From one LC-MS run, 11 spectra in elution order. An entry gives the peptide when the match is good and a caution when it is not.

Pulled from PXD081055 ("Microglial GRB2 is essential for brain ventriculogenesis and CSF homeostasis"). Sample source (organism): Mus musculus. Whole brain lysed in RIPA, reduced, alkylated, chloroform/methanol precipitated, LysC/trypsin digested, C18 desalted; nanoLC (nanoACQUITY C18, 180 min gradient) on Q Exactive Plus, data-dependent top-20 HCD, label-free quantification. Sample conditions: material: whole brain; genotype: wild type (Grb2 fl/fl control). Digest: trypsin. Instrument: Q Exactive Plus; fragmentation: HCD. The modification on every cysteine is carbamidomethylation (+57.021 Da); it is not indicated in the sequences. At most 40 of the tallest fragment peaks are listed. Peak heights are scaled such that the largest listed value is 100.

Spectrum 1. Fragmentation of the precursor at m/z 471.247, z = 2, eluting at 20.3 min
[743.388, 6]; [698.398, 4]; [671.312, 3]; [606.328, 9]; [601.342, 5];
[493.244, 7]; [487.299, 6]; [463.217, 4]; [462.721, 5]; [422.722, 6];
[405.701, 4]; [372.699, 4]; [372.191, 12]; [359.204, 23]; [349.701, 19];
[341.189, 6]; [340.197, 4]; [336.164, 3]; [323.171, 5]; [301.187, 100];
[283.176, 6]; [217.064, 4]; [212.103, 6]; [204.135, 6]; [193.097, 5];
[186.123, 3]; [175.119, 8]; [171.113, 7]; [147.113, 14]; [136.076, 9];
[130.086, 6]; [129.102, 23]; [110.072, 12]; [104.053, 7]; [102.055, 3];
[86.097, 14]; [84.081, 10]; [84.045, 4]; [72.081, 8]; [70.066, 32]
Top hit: PTHLSCVK - 99%
Theoretical neutral mass: 940.4800 Da
Protein: Microtubule-associated protein 2 (Map2, P20357)
Protein positions: 1501-1508
Peak assignments:
147.113: y1
493.244: y4
606.328: y5
743.388: y6
422.722: y7++
336.164: b3
129.102: y1-H2O
130.086: y1-NH3
171.113: a2
70.066: immonium P
72.081: immonium V
84.081: immonium K-NH3
86.097: immonium L/I
110.072: immonium H

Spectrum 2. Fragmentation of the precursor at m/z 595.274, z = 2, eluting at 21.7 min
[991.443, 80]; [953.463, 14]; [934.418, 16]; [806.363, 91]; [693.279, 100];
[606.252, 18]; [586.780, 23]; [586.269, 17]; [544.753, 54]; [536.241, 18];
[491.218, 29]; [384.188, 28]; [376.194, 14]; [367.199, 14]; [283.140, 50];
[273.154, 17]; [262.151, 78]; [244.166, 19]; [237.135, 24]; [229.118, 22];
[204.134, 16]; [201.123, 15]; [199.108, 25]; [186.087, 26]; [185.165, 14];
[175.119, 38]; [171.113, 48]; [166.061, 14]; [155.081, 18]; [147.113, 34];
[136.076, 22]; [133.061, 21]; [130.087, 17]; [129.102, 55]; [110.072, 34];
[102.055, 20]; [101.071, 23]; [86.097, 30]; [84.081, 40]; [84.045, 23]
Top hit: TPGQLSDN(deam)NSR - 65% or TPGQLSDNN(deam)SR - 35%
The fragments leave the site open.
Protein: Vacuolar protein sorting-associated protein 26B (Vps26b, Q8C0E2)
Protein positions: 325-335
Peak assignments (best match):
175.119: y1
262.151: y2
376.194: y3
491.218: y4
606.252: y5
693.279: y6
806.363: y7
934.418: y8
991.443: y9
544.753: y10++
199.108: b2
384.188: b4
536.241: y10-NH3++
171.113: a2
586.269: prec-H2O++
155.081: internal PG
186.087: internal GQ
201.123: internal LS
283.140: internal PGQ
84.045: immonium Q-NH3
86.097: immonium L/I
101.071: immonium Q

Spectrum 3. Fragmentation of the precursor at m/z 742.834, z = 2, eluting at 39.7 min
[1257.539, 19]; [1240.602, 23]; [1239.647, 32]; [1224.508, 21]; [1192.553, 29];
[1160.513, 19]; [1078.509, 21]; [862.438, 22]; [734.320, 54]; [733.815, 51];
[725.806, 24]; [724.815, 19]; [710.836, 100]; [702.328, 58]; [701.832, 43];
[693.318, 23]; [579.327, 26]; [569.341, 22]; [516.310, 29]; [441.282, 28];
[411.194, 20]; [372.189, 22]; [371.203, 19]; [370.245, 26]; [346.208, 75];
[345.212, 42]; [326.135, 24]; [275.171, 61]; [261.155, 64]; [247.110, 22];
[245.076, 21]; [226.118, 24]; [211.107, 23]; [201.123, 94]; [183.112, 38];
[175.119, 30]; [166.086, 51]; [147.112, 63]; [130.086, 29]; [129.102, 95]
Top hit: EVDEQM(ox)LNVQNK + a sodium ion in place of a proton (+21.982 Da) (site open) - 40% or anything else - 60%
Peak assignments:
147.112: y1
261.155: y2
862.438: y7
1224.508: b10
129.102: y1-H2O
130.086: y1-NH3
371.203: y3-H2O
372.189: y3-NH3
1192.553: y10-CH4SO
211.107: b2-H2O
1160.513: b10-CH4SO
201.123: a2
710.836: prec-CH4SO++
734.320: prec-NH3++

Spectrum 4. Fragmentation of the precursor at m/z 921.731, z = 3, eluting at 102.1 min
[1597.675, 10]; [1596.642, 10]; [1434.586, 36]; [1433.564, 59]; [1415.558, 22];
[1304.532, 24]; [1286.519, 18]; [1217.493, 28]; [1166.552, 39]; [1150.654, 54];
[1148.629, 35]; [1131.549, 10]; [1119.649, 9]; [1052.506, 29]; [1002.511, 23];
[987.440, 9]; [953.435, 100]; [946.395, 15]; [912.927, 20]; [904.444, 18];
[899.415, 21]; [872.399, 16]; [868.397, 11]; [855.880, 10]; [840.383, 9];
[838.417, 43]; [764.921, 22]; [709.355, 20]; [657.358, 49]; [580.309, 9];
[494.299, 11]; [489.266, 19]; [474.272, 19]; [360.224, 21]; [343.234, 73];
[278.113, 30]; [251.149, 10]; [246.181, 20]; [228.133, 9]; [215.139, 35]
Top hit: TLLDHEYDDDSEYNVDSYNMPVK via the M+1 peak - 99%
Theoretical neutral mass: 2761.1701 Da
Protein: Clavesin-2 (Clvs2, Q8BG92)
Protein positions: 264-286
Peak assignments:
246.181: y2
343.234: y3
474.272: y4
838.417: y7
953.435: y8
1052.506: y9
1166.552: y10
215.139: b2
580.309: b5
709.355: b6
872.399: b7
987.440: b8
1217.493: b10
1304.532: b11
1433.564: b12
1596.642: b13
1286.519: b11-H2O
1415.558: b12-H2O
278.113: internal YN

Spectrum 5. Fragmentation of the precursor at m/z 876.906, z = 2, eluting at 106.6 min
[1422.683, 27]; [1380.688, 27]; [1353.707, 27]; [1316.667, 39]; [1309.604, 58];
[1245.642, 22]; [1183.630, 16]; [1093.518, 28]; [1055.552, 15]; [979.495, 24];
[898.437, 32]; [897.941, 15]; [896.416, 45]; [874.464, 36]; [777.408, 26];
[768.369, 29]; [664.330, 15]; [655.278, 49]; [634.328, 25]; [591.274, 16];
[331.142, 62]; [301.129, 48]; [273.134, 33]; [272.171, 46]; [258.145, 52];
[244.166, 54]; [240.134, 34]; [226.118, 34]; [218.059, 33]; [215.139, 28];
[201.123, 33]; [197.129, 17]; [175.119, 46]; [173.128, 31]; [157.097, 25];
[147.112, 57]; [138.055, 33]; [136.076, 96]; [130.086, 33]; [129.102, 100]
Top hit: CGLLSENGAFLAEESR - 80% or anything else - 20%
Peak assignments:
175.119: y1
591.274: y5
979.495: y9
1093.518: y10
1309.604: y12
1422.683: y13
218.059: b2
331.142: b3

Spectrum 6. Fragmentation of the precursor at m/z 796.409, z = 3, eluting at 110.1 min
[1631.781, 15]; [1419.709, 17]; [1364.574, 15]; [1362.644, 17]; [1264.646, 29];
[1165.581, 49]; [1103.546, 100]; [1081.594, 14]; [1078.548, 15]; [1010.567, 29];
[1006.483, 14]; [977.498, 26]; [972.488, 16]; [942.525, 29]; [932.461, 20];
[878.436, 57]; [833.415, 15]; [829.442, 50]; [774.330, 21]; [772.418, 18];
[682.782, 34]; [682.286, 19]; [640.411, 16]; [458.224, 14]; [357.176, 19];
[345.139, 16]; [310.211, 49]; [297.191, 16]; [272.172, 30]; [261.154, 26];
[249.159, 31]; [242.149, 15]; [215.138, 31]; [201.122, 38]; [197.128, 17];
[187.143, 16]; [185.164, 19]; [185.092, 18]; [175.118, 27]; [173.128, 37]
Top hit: SEQLLSTQGDASQVIGPLTEGQK via the M+1 peak - 60% or anything else - 40%
Peak assignments:
772.418: y7
829.442: y8
942.525: y9
345.139: b3
458.224: b4

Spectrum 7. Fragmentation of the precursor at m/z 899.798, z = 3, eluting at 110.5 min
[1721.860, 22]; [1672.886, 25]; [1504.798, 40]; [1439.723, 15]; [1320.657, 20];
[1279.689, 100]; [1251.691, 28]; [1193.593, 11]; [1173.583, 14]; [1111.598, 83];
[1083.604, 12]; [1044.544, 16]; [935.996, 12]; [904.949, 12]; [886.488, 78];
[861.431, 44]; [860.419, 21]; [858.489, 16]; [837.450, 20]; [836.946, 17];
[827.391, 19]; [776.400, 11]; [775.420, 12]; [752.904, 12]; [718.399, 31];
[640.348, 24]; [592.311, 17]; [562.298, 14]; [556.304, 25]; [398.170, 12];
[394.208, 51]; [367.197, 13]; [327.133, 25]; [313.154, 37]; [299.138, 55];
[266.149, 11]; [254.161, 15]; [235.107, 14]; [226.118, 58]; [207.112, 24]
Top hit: RPPPAQAPAPQPAPQPAPTPSVGSSFF - 90%
Theoretical neutral mass: 2696.3711 Da
Protein: Synapsin-2 (Syn2, Q64332)
Protein positions: 59-85
Peak assignments:
313.154: y2
827.391: y8
254.161: b2
718.399: b7
886.488: b9
1111.598: b11
556.304: b11++
1279.689: b13
640.348: b13++
1504.798: b15
752.904: b15++
1672.886: b17
836.946: b17++
935.996: b19++
858.489: a9
1083.604: a11
1251.691: a13
207.112: internal SF-CO
226.118: internal PQ
235.107: internal SF
266.149: internal PPA
367.197: internal PAPT
394.208: internal PPAQ
562.298: internal PPPAQA
592.311: internal PQPAPT
837.450: b17++ isotope

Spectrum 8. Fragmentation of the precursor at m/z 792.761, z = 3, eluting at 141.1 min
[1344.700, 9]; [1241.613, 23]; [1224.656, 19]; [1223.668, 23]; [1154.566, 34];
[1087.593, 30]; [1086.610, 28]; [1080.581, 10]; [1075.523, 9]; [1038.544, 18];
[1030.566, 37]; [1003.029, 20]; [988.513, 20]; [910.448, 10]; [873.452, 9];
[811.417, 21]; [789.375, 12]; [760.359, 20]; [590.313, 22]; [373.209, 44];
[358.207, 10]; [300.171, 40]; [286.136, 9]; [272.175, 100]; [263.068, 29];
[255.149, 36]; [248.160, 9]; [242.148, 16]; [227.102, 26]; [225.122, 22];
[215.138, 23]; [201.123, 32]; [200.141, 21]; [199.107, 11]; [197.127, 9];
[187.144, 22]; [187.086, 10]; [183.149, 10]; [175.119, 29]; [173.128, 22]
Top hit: WIAPELVDEVHGNLLVVDQTK via the M+1 peak - 90%
Theoretical neutral mass: 2374.2533 Da
Protein: Serine/threonine-protein kinase LMTK1 (Aatk, Q80YE4)
Protein positions: 297-317
Peak assignments:
248.160: y2
590.313: y5
1086.610: y10
1223.668: y11
1003.029: y18++
1038.544: y19++
300.171: b2
358.207: y3-H2O
272.175: a2

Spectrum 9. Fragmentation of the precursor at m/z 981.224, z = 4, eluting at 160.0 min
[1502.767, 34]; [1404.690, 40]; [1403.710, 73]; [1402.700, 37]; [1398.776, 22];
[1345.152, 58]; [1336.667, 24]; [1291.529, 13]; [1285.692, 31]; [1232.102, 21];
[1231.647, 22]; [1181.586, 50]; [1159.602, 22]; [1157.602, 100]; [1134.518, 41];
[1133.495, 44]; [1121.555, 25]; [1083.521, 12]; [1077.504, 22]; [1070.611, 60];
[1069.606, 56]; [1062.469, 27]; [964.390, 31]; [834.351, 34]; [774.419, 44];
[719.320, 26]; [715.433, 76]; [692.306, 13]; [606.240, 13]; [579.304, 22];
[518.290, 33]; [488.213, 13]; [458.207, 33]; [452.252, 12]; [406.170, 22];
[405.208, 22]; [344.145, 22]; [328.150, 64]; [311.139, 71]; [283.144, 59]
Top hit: VEDDFLDLDAVPETPVFDCVMDIKPETDPASLTVK via the M+1 peak - 90%
Theoretical neutral mass: 3919.8635 Da
Protein: Tyrosine-protein phosphatase non-receptor type 5 (Ptpn5, P54830)
Protein positions: 177-211
Peak assignments:
715.433: y7
1157.602: y11
579.304: y11++
1285.692: y12
1398.776: y13
1083.521: y19++
1181.586: y21++
1232.102: y22++
1345.152: y24++
344.145: b3
606.240: b5
719.320: b6
834.351: b7
1062.469: b9
1133.495: b10
328.150: internal PET

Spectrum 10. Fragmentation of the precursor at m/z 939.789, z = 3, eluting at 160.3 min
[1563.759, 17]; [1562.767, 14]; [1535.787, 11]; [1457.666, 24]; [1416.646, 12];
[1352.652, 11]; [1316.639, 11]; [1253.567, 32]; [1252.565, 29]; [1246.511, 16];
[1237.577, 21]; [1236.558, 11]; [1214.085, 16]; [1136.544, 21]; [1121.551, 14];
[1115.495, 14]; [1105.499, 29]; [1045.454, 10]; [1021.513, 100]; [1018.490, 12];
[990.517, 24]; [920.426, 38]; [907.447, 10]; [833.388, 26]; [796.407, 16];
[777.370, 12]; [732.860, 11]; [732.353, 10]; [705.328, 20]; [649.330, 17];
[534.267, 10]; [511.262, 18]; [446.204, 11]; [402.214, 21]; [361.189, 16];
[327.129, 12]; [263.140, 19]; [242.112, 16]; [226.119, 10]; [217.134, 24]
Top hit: no confident match

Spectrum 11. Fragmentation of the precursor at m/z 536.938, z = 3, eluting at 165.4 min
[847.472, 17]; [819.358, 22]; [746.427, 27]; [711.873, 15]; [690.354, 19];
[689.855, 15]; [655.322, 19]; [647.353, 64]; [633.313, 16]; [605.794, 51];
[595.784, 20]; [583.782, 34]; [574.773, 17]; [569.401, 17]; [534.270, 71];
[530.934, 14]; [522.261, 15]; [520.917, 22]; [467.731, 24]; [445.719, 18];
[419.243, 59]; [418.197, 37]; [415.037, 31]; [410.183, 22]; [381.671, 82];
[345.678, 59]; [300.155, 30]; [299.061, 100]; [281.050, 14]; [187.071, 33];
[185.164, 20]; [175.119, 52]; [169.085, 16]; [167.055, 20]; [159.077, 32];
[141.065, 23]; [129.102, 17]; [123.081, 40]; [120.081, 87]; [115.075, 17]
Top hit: GELVPLDTVLDMLR, carrying a calcium ion in place of two protons (+37.947 Da) at an undetermined site - 90%
Protein: Adenylate kinase isoenzyme 1 (Ak1, Q9R0Y5)
Protein positions: 64-77
Peak assignments:
175.119: y1
419.243: y3
534.270: y4
647.353: y5
746.427: y6
847.472: y7
605.794: y10++
655.322: y11++
711.873: y12++
187.071: b2
300.155: b3
159.077: a2
530.934: prec-H2O+++